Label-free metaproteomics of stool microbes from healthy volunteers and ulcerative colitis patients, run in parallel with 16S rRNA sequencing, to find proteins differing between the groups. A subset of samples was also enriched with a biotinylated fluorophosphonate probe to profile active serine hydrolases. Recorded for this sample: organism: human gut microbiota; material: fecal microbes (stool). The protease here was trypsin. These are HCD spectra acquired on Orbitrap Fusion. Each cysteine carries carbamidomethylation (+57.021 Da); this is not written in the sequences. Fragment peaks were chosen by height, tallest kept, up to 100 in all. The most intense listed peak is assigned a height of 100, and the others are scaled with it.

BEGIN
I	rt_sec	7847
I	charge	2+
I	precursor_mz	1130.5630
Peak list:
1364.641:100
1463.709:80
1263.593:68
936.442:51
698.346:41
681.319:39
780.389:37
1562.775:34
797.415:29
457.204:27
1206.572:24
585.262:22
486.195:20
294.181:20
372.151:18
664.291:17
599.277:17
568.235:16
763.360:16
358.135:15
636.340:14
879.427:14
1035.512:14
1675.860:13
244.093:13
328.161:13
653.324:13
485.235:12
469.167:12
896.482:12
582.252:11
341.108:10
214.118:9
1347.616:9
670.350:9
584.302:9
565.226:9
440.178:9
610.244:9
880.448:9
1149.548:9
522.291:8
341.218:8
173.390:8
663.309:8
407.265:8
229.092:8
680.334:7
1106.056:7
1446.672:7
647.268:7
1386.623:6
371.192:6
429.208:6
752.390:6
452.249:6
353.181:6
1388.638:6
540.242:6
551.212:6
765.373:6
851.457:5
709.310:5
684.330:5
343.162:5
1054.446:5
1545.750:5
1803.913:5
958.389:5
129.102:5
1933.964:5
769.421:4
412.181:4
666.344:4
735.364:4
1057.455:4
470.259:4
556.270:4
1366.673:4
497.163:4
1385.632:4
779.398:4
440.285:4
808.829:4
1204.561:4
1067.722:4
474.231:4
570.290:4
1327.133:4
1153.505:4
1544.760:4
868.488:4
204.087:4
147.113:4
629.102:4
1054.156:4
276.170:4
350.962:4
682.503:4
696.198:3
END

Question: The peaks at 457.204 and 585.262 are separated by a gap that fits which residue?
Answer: The separation is 128.058, consistent with glutamine (Q) at residue mass 128.059.

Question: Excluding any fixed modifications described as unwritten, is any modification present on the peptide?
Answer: Negative.

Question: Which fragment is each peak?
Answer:
1364.641: y13
1463.709: y14
1263.593: y12
936.442: y8
698.346: b6
681.319: b6-NH3
780.389: b7-NH3
1562.775: y15
797.415: b7
457.204: b4
1206.572: y11
585.262: b5
486.195: int. NNEQ
294.181: y2
372.151: int. NEQ
568.235: b5-NH3
358.135: int. NNE
636.340: y5
879.427: y7
1035.512: y9
1675.860: y16
244.093: int. NE
328.161: b3
485.235: int. NEQL
896.482: b8
214.118: b2
1347.616: y13-NH3
670.350: a6
440.178: b4-NH3
1149.548: y10
522.291: y4
341.218: int. QLV
407.265: y3
229.092: int. NN
680.334: b6-H2O
1446.672: y14-NH3
371.192: int. EQL
429.208: a4
353.181: int. EQL-H2O
765.373: y6
343.162: int. NDI
1545.750: y15-NH3
1803.913: y17
129.102: y1-H2O
769.421: a7
470.259: int. EQLV
779.398: b7-H2O
440.285: int. QLVV
1544.760: y15-H2O
868.488: a8
147.113: y1
276.170: y2-H2O

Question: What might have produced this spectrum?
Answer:
1. VNNEQLVVTGGNVGNENDIFK: 99%

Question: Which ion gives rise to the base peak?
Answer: m/z 1364.641 is assigned as y13, that is, the last 13 residues (TGGNVGNENDIFK), charge 1+.

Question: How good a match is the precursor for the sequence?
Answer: With a calculated m/z of 1130.5638, the error comes to -0.7 ppm.